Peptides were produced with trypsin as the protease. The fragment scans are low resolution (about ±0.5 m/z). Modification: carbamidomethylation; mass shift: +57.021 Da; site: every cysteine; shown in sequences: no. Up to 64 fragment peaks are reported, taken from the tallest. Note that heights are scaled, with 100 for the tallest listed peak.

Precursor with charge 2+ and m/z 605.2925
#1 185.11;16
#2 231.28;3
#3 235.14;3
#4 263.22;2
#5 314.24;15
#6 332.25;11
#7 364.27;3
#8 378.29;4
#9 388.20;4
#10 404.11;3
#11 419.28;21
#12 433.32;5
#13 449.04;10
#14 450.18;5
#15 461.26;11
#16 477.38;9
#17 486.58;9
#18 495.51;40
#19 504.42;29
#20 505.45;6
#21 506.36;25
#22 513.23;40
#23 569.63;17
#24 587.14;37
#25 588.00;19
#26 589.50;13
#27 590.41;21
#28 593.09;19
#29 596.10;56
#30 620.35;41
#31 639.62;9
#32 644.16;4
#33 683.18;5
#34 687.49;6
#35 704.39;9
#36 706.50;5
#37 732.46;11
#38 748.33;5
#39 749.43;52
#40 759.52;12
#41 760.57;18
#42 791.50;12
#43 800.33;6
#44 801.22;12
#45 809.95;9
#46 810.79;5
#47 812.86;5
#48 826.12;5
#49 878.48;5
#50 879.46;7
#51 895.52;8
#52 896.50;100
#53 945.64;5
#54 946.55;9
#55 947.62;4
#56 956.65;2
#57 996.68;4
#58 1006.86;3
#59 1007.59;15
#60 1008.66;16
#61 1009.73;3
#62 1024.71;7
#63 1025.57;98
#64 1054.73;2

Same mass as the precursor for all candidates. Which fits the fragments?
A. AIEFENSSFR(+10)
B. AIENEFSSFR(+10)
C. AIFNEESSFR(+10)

AIEFENSSFR(+10), labeled A. Tally of matched b and y ions: 17 for A, 13 for B and 10 for C.

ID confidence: secure
Labelled peaks: y2 = 332.25 | y3 = 419.28 | y4 = 506.36 | y5 = 620.35 | y6 = 749.43 | y7 = 896.50 | y7^2 = 449.04 | y8 = 1025.57 | y8^2 = 513.23 | b3 = 314.24 | b4 = 461.26 | b5 = 590.41 | b6 = 704.39 | b7 = 791.50 | y6-NH3 = 732.46 | y7-NH3 = 879.46 | y8-H2O^2 = 504.42 | b6-NH3 = 687.49 | a4 = 433.32 | y1 or b2 = 185.11 | b9-H2O or y8-H2O = 1007.59 | p-H2O^2 = 596.10